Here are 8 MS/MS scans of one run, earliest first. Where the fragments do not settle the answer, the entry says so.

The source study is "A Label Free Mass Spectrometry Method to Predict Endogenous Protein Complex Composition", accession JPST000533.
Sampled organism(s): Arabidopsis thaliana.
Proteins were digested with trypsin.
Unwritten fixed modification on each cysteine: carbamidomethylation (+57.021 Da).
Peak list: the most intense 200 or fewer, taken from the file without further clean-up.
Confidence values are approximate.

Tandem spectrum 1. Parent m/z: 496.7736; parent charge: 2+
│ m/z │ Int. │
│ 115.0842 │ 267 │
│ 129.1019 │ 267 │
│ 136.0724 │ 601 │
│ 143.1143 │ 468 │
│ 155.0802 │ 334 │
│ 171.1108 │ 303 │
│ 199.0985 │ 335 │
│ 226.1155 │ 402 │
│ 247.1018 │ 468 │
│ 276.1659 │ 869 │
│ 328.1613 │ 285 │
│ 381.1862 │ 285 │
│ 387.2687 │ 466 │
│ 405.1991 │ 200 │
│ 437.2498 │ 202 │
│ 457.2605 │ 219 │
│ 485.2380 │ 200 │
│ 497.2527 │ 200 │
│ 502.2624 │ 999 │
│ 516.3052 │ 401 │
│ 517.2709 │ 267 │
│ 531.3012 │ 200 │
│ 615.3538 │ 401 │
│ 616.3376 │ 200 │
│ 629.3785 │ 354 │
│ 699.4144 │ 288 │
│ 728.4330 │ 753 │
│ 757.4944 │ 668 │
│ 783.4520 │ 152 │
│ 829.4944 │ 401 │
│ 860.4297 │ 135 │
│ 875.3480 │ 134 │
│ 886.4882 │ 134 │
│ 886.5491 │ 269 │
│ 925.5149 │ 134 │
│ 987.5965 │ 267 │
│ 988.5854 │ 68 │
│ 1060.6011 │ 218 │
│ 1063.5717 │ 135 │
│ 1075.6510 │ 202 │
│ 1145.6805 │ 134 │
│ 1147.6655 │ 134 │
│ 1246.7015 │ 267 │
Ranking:
1) YTILPETR, 85%
Marked peaks: 276.1659 is y2 | 485.2380 is y4-NH3 | 502.2624 is y4 | 615.3538 is y5 | 728.4330 is y6

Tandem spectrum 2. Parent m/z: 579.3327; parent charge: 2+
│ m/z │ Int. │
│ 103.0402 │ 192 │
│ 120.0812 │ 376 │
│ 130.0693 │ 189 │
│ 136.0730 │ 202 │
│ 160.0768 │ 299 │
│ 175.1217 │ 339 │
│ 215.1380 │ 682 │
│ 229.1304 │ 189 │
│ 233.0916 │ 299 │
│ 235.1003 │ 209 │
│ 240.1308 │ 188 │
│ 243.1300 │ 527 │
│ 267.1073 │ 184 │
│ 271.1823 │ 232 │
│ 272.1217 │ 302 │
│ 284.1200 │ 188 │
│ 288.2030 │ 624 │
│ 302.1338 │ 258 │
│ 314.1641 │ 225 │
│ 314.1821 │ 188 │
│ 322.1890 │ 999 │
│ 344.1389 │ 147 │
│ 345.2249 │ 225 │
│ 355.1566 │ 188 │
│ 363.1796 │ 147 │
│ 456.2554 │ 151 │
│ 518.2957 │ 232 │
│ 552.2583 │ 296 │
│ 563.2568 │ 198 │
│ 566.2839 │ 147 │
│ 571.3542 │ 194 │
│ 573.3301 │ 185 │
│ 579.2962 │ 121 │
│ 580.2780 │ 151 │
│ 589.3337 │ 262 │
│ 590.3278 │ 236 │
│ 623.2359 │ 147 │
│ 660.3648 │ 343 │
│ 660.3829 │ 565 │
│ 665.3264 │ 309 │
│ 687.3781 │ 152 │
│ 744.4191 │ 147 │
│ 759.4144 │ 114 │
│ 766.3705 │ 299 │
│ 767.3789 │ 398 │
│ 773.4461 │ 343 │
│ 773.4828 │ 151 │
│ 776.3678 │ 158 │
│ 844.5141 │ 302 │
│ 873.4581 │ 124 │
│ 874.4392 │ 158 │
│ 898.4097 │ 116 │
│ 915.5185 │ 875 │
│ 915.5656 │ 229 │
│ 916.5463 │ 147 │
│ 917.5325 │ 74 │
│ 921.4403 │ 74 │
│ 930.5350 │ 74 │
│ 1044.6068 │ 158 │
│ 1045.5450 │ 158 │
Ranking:
1) LEAALAATEIR, 95%
Marked peaks: 175.1217 is y1 | 215.1380 is a2 | 243.1300 is b2 | 272.1217 is internal EAA | 288.2030 is y2 | 302.1338 is internal ATE | 518.2957 is y4 | 589.3337 is y5 | 660.3648 is y6 | 773.4461 is y7 | 915.5185 is y9

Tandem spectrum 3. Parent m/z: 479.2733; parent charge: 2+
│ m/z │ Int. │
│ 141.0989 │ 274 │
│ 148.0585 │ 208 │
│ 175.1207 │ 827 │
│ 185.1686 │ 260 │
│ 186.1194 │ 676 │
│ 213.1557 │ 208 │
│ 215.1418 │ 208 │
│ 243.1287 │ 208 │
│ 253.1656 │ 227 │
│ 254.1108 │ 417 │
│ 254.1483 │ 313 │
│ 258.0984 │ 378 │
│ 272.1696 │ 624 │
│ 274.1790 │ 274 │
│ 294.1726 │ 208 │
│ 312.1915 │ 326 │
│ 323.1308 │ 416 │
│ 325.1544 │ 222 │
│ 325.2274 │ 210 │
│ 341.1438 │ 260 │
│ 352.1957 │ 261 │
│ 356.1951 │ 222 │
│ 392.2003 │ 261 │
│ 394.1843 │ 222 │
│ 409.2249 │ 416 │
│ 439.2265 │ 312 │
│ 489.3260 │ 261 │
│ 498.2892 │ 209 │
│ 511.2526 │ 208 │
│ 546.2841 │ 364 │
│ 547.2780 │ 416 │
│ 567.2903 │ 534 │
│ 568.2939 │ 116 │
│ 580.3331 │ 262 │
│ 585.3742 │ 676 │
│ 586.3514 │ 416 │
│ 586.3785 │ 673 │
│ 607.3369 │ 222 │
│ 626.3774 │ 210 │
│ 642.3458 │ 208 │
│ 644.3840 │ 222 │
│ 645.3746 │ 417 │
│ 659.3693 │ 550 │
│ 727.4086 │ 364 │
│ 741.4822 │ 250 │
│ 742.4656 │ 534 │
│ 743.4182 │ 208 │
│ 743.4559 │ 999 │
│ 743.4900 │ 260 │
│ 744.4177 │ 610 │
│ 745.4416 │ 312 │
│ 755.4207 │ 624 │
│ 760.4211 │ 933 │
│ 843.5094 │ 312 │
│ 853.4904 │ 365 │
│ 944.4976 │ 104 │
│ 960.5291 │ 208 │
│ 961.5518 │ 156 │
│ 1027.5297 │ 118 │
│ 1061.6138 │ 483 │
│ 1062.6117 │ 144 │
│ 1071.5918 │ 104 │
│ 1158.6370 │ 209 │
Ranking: no confident match

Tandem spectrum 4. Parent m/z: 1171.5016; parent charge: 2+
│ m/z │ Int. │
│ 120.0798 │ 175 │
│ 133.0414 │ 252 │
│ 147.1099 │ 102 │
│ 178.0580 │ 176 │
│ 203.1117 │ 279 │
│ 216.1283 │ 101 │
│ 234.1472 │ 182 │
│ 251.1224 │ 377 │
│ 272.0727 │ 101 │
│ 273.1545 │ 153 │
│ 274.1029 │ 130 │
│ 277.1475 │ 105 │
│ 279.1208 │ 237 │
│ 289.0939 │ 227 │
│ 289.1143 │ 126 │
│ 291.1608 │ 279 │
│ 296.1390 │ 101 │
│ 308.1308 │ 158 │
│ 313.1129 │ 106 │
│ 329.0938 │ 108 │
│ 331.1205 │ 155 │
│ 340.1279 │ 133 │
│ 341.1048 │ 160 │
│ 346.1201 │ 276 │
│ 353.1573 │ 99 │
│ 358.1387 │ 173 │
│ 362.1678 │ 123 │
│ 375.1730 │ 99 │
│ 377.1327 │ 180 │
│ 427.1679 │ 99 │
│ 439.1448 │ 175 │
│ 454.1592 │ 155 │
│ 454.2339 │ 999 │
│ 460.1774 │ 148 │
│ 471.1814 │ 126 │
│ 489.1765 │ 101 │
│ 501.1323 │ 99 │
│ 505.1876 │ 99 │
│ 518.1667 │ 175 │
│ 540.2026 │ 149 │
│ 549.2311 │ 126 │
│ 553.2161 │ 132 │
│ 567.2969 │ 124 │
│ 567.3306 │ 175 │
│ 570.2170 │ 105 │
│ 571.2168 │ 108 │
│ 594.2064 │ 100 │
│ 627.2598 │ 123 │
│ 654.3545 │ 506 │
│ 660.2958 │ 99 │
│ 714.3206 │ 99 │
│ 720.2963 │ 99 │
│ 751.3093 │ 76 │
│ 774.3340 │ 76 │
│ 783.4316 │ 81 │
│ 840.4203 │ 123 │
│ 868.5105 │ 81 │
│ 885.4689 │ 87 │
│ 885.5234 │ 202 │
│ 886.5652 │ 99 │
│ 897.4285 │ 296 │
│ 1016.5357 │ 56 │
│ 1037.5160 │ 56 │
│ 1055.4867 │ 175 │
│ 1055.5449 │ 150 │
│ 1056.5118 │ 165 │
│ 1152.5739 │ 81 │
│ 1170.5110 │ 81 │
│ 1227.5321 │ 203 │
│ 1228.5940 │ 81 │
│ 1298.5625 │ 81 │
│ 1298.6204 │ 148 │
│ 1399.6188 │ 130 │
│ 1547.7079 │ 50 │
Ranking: no confident match

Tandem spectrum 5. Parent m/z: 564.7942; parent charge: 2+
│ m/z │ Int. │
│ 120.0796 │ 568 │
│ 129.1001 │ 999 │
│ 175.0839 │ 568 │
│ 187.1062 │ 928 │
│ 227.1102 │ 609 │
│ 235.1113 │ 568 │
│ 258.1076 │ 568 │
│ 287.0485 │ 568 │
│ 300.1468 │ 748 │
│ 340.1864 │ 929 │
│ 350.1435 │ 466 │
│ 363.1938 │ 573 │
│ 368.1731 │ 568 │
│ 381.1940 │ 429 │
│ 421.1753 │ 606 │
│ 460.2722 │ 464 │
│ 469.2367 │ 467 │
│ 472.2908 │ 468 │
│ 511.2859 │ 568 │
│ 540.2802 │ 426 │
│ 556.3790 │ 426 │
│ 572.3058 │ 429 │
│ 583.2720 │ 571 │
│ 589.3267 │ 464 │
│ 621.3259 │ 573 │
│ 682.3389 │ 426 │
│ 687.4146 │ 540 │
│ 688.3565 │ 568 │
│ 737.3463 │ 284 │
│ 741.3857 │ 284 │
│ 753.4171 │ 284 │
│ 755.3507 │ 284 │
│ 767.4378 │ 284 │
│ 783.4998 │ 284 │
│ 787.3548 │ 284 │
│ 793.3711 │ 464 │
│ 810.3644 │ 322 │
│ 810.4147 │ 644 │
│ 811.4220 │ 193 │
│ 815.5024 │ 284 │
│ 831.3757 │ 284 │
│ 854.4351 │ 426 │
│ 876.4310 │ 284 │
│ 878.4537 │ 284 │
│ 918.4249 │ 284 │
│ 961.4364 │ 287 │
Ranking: no reliable match

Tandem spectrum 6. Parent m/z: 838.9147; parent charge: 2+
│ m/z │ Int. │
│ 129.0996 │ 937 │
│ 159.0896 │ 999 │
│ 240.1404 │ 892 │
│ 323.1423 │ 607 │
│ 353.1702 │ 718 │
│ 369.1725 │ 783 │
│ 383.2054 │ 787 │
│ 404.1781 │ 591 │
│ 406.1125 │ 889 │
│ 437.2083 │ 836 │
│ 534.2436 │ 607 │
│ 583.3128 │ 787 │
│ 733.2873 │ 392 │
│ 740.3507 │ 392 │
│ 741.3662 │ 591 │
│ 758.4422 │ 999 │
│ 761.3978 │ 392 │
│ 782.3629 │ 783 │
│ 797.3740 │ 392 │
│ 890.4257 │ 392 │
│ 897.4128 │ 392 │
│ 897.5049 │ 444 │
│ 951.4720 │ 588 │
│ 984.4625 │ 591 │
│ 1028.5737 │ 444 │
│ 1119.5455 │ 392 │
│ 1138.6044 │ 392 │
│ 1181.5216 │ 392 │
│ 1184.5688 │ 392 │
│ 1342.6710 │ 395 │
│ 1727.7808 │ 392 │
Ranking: no peptide assigned

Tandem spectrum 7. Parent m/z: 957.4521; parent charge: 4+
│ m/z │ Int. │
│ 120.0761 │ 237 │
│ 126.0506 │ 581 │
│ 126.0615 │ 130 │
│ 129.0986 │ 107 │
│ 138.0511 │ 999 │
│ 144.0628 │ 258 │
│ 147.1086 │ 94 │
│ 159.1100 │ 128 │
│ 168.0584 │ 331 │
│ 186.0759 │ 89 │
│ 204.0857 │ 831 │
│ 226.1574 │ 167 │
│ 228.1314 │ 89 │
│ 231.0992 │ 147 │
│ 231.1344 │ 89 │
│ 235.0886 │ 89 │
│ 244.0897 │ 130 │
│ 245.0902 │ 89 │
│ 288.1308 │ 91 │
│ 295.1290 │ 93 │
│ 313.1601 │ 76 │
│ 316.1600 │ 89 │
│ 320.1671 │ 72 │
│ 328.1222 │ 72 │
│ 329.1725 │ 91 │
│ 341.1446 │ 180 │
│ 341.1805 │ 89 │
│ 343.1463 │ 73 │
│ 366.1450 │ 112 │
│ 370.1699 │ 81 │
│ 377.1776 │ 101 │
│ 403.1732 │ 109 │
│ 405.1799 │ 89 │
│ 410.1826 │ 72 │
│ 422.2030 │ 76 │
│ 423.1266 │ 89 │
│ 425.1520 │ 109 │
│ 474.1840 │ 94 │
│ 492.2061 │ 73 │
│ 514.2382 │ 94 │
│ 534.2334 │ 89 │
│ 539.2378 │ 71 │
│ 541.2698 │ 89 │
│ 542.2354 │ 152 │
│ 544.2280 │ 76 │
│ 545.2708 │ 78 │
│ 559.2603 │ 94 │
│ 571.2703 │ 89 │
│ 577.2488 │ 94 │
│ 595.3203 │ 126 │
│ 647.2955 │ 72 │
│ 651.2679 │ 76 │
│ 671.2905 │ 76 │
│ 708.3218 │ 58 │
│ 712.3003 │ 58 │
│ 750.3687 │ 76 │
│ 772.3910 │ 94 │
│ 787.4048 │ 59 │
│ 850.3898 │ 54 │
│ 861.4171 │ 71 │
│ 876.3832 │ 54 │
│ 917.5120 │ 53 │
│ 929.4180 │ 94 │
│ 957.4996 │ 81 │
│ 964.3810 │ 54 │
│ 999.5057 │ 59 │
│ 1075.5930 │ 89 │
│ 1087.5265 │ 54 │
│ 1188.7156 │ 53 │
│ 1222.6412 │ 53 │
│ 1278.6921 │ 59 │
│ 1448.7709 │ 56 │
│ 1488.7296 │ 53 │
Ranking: unassigned

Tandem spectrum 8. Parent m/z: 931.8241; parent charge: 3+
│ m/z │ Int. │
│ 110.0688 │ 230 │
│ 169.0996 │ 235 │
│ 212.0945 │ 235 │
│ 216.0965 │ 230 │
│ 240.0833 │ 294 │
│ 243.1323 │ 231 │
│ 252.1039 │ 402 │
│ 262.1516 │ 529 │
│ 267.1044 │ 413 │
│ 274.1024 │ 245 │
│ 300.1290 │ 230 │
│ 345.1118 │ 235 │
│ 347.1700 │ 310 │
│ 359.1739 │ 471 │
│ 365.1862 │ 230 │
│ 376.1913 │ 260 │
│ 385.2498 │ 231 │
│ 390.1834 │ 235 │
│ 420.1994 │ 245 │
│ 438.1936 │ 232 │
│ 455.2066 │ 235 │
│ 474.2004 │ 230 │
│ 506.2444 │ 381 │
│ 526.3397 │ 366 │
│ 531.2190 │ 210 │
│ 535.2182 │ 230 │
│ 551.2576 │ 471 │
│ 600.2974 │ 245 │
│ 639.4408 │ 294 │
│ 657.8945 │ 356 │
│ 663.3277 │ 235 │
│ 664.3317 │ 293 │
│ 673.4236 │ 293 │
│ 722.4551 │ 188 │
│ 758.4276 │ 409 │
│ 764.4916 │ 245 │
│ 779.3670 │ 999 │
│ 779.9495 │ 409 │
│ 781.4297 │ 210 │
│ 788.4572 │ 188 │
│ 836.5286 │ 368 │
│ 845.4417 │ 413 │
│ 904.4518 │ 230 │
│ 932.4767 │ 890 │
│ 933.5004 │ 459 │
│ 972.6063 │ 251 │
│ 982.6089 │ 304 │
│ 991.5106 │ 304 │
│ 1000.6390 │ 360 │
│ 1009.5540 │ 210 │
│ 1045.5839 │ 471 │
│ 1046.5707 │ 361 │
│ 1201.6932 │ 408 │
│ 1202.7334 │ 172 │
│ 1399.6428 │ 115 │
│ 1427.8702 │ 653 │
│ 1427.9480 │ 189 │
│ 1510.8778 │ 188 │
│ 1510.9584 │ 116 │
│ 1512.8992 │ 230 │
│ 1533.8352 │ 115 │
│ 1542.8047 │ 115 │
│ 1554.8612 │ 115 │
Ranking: no confident match